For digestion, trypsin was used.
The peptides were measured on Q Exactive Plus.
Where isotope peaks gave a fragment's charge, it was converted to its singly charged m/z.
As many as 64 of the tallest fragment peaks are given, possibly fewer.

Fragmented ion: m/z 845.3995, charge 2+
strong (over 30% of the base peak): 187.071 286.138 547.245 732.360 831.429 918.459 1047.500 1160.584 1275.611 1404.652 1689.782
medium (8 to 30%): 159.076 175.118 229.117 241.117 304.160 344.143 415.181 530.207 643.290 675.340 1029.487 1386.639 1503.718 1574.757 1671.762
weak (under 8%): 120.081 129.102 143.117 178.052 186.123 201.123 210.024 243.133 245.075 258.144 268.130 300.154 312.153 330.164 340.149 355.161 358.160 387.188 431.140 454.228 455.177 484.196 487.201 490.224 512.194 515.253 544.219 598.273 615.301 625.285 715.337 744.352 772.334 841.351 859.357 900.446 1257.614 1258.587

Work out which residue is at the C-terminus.
That is arginine (R).

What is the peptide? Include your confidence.
DAVEDLESVGKGGEER (0.99)

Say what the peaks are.
y1+ at 175.118; y2+ at 304.160; y4+ at 490.224; y5+ at 547.245; y6+ at 675.340; y7+ at 732.360; y8+ at 831.429; y9+ at 918.459; y10+ at 1047.500; y11+ at 1160.584; y12+ at 1275.611; y13+ at 1404.652; y14+ at 1503.718; y15+ at 1574.757; b2+ at 187.071; b3+ at 286.138; b4+ at 415.181; b5+ at 530.207; b6+ at 643.290; b7+ at 772.334; b8+ at 859.357; b14+ at 1386.639; y7-NH3+ at 715.337; y9-H2O+ at 900.446; y10-H2O+ at 1029.487; y10-H2O++ at 515.253; y12-NH3+ at 1258.587; b3-H2O+ at 268.130; b5-H2O+ at 512.194; b6-H2O+ at 625.285; b8-H2O+ at 841.351; a2+ at 159.076; a3+ at 258.144; a4+ at 387.188; p+ at 1689.782; internal GK at 186.123; internal VE-CO at 201.123; internal VE at 229.117; internal LE at 243.133; internal ED at 245.075; internal AVE at 300.154; internal LES-H2O at 312.153; internal LES at 330.164; internal EDL-H2O at 340.149; internal VED at 344.143; internal EDL at 358.160; internal EDLE at 487.201

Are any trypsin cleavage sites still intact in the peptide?
1 missed, following K11.

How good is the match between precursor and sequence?
A theoretical m/z of 845.3999 puts the error at -0.5 ppm.